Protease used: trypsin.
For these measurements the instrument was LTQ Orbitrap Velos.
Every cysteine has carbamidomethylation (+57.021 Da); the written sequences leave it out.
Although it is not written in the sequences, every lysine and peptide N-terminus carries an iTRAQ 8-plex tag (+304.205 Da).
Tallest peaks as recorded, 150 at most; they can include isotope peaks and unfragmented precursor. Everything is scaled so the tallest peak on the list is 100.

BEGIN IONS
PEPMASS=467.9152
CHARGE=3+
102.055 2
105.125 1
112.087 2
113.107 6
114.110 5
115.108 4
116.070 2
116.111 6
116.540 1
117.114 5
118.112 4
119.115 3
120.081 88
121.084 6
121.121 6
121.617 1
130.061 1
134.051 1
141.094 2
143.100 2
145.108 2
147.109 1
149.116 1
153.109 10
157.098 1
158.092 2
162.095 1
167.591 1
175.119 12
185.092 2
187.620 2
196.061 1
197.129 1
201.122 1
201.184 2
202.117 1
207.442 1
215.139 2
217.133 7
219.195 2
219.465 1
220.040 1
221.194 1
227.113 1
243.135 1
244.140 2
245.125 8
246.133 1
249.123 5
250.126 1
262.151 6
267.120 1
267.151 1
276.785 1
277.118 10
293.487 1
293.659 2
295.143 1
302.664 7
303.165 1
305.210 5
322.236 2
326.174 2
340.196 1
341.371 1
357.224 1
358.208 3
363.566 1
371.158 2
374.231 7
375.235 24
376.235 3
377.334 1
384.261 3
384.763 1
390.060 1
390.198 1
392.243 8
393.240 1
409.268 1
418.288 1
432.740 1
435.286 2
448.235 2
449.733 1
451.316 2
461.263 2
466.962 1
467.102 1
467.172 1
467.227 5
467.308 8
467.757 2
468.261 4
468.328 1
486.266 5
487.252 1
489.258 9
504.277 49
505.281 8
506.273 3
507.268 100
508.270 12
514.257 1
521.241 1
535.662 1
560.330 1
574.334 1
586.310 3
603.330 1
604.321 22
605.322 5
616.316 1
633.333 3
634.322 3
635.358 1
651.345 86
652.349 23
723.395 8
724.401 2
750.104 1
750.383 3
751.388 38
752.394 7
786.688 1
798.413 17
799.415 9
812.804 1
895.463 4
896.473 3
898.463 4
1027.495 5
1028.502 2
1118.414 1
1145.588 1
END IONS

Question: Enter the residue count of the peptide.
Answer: 9 residues.

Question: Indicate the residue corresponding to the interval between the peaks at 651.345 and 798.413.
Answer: A difference of 147.068 is observed; it matches phenylalanine (F), residue mass 147.068.

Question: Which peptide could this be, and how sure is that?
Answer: SDPFFELSR
Assignment confidence: secure, 99%

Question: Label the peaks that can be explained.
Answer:
  175.119 y1
  262.151 y2
  375.235 y3
  504.277 y4
  651.345 y5
  326.174 y5(2+)
  798.413 y6
  895.463 y7
  448.235 y7(2+)
  392.243 b1
  507.268 b2
  604.321 b3
  751.388 b4
  898.463 b5
  1027.495 b6
  158.092 y1-NH3
  244.140 y2-H2O
  245.125 y2-NH3
  357.224 y3-H2O
  358.208 y3-NH3
  486.266 y4-H2O
  487.252 y4-NH3
  633.333 y5-H2O
  634.322 y5-NH3
  489.258 b2-H2O
  586.310 b3-H2O
  723.395 a4
  201.122 LS internal
  215.139 EL-CO internal
  243.135 EL internal
  249.123 FE-CO internal
  277.118 FE internal
  295.143 FF internal
  390.198 FEL internal
  521.241 PFFE internal
  102.055 immonium E
  112.087 immonium R-NH3
  305.210 whole tag
  113.107 reporter
  114.110 reporter
  115.108 reporter
  116.111 reporter
  117.114 reporter
  118.112 reporter
  119.115 reporter
  121.121 reporter
  250.126 FE-CO internal isotope
  376.235 y3 isotope
  505.281 y4 isotope
  508.270 b2 isotope
  605.322 b3 isotope
  652.349 y5 isotope
  724.401 a4 isotope
  752.394 b4 isotope
  799.415 y6 isotope
  896.473 y7 isotope
  1028.502 b6 isotope